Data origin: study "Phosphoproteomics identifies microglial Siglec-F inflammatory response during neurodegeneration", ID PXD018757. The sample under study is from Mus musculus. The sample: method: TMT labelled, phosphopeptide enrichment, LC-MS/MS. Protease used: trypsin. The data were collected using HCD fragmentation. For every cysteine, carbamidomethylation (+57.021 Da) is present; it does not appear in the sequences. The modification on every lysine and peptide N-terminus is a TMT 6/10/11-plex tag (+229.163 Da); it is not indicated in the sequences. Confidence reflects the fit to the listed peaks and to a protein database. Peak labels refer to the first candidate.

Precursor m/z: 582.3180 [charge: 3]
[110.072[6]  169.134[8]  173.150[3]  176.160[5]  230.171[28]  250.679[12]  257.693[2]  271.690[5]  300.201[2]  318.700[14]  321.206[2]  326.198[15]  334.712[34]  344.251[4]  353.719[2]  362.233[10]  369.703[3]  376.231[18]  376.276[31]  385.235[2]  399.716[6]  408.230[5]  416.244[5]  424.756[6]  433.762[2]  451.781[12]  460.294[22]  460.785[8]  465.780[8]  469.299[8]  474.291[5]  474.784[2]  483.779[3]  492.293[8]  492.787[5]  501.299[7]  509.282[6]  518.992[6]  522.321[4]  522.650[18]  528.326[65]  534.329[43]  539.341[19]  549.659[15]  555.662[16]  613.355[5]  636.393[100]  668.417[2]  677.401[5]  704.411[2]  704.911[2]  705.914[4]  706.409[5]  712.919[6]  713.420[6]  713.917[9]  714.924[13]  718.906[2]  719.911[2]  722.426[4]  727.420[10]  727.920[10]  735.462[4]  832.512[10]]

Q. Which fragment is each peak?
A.
* 230.171 = intact tag
* 271.690 = b2²⁺
* 300.201 = b3²⁺
* 318.700 = y3²⁺
* 334.712 = b4-H3PO4²⁺
* 376.276 = y1
* 408.230 = b5-H3PO4²⁺
* 539.341 = y2
* 549.659 = prec-H3PO4³⁺
* 636.393 = y3
* 668.417 = b4-H3PO4
* 735.462 = y4
* 832.512 = y5

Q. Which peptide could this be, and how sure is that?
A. RRGS[Phospho]M[Oxidation]PVPYK (confidence 99%)

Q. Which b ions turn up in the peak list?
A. b2 and b3.

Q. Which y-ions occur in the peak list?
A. y1, y2, y3, y4 and y5.

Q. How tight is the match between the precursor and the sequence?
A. theoretical_mz=582.3160; error=+3.5 ppm.

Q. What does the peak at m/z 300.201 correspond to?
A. m/z: 300.201 | Ion: b3²⁺ | Description: the first 3 residues (RRG), charge 2+